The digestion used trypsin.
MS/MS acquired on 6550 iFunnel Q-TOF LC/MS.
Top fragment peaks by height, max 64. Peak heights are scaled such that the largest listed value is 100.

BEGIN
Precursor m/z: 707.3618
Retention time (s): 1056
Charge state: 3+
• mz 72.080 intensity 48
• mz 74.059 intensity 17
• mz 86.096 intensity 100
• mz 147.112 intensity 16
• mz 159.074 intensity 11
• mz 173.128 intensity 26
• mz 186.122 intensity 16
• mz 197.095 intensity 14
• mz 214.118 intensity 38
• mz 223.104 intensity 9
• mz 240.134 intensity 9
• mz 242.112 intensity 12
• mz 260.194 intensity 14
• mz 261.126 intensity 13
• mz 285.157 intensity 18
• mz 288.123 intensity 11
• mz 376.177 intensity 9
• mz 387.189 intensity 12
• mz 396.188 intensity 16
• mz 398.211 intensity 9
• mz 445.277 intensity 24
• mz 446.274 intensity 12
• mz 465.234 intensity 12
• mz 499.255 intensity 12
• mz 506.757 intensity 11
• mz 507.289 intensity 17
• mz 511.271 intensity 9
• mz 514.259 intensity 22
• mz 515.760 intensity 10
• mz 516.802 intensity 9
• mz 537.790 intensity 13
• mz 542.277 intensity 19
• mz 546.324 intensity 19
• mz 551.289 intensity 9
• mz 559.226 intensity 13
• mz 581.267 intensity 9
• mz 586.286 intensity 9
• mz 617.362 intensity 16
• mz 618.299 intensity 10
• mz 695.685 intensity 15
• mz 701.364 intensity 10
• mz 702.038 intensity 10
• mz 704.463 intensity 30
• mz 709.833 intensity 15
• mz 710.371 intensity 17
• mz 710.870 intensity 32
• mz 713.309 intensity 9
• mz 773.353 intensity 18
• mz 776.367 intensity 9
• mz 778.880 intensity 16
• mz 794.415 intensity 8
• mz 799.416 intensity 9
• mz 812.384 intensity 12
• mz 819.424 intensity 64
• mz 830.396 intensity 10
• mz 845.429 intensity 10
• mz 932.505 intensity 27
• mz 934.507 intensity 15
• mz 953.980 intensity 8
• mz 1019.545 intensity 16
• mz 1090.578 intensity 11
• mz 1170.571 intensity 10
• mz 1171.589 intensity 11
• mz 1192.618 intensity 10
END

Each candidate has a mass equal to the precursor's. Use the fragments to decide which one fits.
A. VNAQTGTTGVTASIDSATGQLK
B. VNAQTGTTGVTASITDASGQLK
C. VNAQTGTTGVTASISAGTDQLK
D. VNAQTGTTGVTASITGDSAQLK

Answer: A, VNAQTGTTGVTASIDSATGQLK.

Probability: 99%
Peak assignments: imm V = 72.080; y1++ = 74.059; imm L/I = 86.096; y1 = 147.112; a2 = 186.122; b2-NH3 = 197.095; b2 = 214.118; y2 = 260.194; b3 = 285.157; ASID internal = 387.189; b4-NH3 = 396.188; y4 = 445.277; b5 = 514.259; y5 = 546.324; y6 = 617.362; prec-H2O+++ = 701.364; b9-H2O = 812.384; y8 = 819.424; b9 = 830.396; y18-H2O++ = 845.429; y9 = 932.505; y20++ = 953.980; y10 = 1019.545; y11 = 1090.578; b13-H2O = 1170.571